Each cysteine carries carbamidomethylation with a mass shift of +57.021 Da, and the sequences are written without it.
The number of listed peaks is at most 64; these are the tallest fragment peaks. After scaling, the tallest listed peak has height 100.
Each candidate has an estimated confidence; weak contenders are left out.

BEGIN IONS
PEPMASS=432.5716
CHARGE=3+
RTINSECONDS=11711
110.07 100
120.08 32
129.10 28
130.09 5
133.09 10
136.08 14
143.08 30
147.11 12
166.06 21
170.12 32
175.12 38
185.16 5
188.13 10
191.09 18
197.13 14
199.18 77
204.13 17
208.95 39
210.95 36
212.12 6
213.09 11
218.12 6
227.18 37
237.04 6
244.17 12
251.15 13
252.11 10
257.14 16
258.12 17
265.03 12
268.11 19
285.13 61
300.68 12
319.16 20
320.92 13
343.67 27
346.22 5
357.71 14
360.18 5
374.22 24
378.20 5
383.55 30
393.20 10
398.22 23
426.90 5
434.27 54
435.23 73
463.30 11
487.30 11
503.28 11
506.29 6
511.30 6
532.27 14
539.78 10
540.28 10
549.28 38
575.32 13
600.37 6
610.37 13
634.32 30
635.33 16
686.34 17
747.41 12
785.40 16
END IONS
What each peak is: y1 at 175.12, y3 at 435.23, y3(2+) at 218.12, y4 at 549.28, y5 at 686.34, y5(2+) at 343.67, y6 at 785.40, y6(2+) at 393.20, y8(2+) at 506.29, y9(3+) at 383.55, b2 at 285.13, b3 at 398.22, b4 at 511.30, b5 at 610.37, b6(2+) at 374.22, a2 at 257.14, p-NH3(3+) at 426.90, int HLIV at 463.30, Imm-H at 110.07, Imm-F at 120.08, Imm-Y at 136.08
Peptide candidates:
* FHLIVHNPYR	99%
Mods: none
Formula: C62H90N18O13
Error: -0.4 ppm
Cleavages seen: 8 of 9
Protein match: Cyclin-H (CCNH, P51946)
Location: 156-165
Species: Homo sapiens
Neutral mass: 1294.693 Da

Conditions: The sample originates from Homo sapiens. Experimental condition: extract: multidrug inhibitor bead kinase enrichment; method: 2 m monolithic silica-C18 column, Q Exactive. Ions fragmented via HCD.